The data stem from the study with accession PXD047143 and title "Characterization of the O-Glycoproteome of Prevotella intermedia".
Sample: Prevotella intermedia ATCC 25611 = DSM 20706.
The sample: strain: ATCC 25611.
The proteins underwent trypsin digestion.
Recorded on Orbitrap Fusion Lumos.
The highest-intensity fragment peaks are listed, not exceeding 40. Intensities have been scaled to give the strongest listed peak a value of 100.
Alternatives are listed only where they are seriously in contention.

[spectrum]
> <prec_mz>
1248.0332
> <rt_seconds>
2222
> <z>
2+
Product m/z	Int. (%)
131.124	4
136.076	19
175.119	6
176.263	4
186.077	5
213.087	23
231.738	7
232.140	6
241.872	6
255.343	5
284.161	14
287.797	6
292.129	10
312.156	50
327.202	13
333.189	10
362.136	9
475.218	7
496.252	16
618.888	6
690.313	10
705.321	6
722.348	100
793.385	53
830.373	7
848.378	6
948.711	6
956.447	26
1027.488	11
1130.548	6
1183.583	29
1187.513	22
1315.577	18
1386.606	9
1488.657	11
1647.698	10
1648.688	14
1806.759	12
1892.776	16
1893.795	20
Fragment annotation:
ion	m/z
y1 +R	175.119
y2 +G	232.140
y3 +T	333.189
y4 +Y	496.252
y6 +PE	722.348
y7 +A	793.385
y8 +Y	956.447
y9 +A	1027.488
y10 +C(+57.02)	1187.513
y11 +Q	1315.577
y12 +A	1386.606
y14 +C(+57.02)T	1647.698
b2 +(+26.02)-EG	213.087
b3 +V	312.156
b4 +Y	475.218
b6 +QS	690.313
b8 +GT	848.378
y6-NH3	705.321
b8-H2O	830.373
a3	284.161
int(YQ)	292.129
immonium Y	136.076
y14 M+1	1648.688
Interpretation: (+26.02)-EGVYQSGTC(+57.02)TAQC(+57.02)AYAPEYTGR [90%]
Calculated monoisotopic mass: 2494.0529 Da; Precursor mass error: -0.4 ppm; Bond coverage: 16 of 21; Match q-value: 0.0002; Neutral mass: 2494.052 Da; Residues the ladder does not order: E1-G2, Q5-S6, G7-T8, C9-T10, P17-E18